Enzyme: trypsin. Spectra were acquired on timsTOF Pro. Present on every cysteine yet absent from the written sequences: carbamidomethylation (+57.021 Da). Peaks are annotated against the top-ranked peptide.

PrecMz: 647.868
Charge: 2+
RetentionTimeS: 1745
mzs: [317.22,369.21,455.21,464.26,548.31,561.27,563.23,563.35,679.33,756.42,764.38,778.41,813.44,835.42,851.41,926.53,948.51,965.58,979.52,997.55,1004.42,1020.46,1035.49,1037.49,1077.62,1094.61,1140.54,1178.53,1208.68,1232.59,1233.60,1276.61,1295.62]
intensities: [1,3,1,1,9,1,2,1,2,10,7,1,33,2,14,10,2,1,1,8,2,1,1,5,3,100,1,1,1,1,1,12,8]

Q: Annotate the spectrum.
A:
y3 317.22
y7 756.42
y8 813.44
y9 926.53
y10 997.55
y11 1094.61
b4 369.21

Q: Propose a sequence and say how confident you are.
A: SLPAIGPNEVGIK
ID confidence: 0.99